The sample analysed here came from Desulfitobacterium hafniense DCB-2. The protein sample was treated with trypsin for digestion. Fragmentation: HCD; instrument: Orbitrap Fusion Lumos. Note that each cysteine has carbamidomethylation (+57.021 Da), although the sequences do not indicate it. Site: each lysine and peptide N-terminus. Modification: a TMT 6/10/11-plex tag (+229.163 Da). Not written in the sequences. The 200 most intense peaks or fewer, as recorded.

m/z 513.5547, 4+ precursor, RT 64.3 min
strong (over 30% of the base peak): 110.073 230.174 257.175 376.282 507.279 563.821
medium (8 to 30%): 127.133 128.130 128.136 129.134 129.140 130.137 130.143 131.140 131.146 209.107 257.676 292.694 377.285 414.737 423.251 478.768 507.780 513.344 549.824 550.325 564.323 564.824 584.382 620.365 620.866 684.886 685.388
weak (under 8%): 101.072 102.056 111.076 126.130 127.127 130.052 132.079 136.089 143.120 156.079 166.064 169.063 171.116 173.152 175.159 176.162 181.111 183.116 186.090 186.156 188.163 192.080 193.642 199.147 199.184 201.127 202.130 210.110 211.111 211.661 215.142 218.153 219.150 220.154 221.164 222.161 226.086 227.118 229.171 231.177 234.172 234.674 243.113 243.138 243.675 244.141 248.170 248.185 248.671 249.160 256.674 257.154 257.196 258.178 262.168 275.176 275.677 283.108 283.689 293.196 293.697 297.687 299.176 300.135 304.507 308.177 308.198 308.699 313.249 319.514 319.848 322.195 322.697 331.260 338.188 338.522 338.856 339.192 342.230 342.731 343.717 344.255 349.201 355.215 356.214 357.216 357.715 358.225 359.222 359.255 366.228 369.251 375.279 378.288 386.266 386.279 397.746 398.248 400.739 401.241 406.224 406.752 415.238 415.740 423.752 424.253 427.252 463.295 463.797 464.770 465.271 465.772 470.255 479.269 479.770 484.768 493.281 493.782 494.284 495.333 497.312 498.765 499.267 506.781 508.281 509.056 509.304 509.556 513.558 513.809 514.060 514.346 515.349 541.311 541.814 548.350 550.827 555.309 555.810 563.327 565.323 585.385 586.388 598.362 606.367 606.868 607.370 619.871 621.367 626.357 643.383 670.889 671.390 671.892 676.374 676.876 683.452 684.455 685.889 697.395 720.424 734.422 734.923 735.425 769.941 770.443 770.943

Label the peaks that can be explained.
m/z 376.28: y1 +K
m/z 257.18: y2^2 +H
m/z 584.38: y3 +A
m/z 292.69: y3^2
m/z 683.45: y4 +V
m/z 342.23: y4^2
m/z 406.75: y5^2 +E
m/z 463.30: y6^2 +I
m/z 548.35: y8^2 +GL
m/z 386.28: b1 +R
m/z 193.64: b1^2
m/z 643.38: b3 +QE
m/z 322.20: b3^2
m/z 357.72: b4^2 +A
m/z 414.74: b5^2 +N
m/z 478.77: b6^2 +Q
m/z 507.28: b7^2 +G
m/z 563.82: b8^2 +L
m/z 620.37: b9^2 +I
m/z 684.89: b10^2 +E
m/z 734.42: b11^2 +V
m/z 769.94: b12^2 +A
m/z 359.26: y1-NH3
m/z 495.33: y2-H2O
m/z 397.75: y5-H2O^2
m/z 497.31: b2-NH3
m/z 249.16: b2-NH3^2
m/z 626.36: b3-NH3
m/z 697.40: b4-NH3
m/z 349.20: b4-NH3^2
m/z 406.22: b5-NH3^2
m/z 470.26: b6-NH3^2
m/z 498.77: b7-NH3^2
m/z 555.31: b8-NH3^2
m/z 676.37: b10-NH3^2
m/z 509.06: parent-H2O^4
m/z 509.30: parent-NH3^4
m/z 513.56: parent^4
m/z 143.12: int. GL-CO
m/z 171.12: int. GL
m/z 181.11: int. AH-CO
m/z 186.09: int. AN
m/z 209.11: int. AH
m/z 215.14: int. IE-CO
m/z 243.11: int. NQ
m/z 243.14: int. IE
m/z 299.18: int. QGL
m/z 300.14: int. NQG
m/z 308.18: int. VAH
m/z 101.07: immonium Q
m/z 102.06: immonium E
m/z 110.07: immonium H
m/z 230.17: tag ion
m/z 126.13: reporter ion
m/z 127.13: reporter ion
m/z 127.13: reporter ion
m/z 128.13: reporter ion
m/z 128.14: reporter ion
m/z 129.13: reporter ion
m/z 129.14: reporter ion
m/z 130.14: reporter ion
m/z 130.14: reporter ion
m/z 131.14: reporter ion
m/z 131.15: reporter ion
m/z 111.08: immonium H isotope
m/z 210.11: int. AH isotope
m/z 231.18: tag ion isotope
m/z 244.14: int. IE isotope
m/z 257.68: y2^2 isotope
m/z 258.18: y2^2 2nd isotope
m/z 293.20: y3^2 isotope
m/z 293.70: y3^2 2nd isotope
m/z 322.70: b3^2 isotope
m/z 342.73: y4^2 isotope
m/z 377.29: y1 isotope
m/z 378.29: y1 2nd isotope
m/z 398.25: y5-H2O^2 isotope
m/z 415.24: b5^2 isotope
m/z 415.74: b5^2 2nd isotope
m/z 463.80: y6^2 isotope
m/z 479.27: b6^2 isotope
m/z 479.77: b6^2 2nd isotope
m/z 499.27: b7-NH3^2 isotope
m/z 507.78: b7^2 isotope
m/z 508.28: b7^2 2nd isotope
m/z 509.56: parent-NH3^4 isotope
m/z 513.81: parent^4 isotope
m/z 514.06: parent^4 2nd isotope
m/z 555.81: b8-NH3^2 isotope
m/z 564.32: b8^2 isotope
m/z 564.82: b8^2 2nd isotope
m/z 565.32: b8^2 3rd isotope
m/z 585.39: y3 isotope
m/z 586.39: y3 2nd isotope
m/z 620.87: b9^2 isotope
m/z 621.37: b9^2 2nd isotope
m/z 676.88: b10-NH3^2 isotope
m/z 684.46: y4 isotope
m/z 685.39: b10^2 isotope
m/z 685.89: b10^2 2nd isotope
m/z 734.92: b11^2 isotope
m/z 735.43: b11^2 2nd isotope
m/z 770.44: b12^2 isotope
m/z 770.94: b12^2 2nd isotope

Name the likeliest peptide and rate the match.
RQEANQGLIEVAHK
ID confidence: 99%

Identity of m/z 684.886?
The signal at m/z 684.886 corresponds to b10^2, namely the first 10 residues (RQEANQGLIE), charge 2+.

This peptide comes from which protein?
Cobalamin (Vitamin B12) biosynthesis CbiX protein (Dhaf_1302, B8G240), residues 14 to 27.

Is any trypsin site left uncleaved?
1, after R1.

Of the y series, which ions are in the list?
y1, y2, y3, y4, y5, y6 and y8.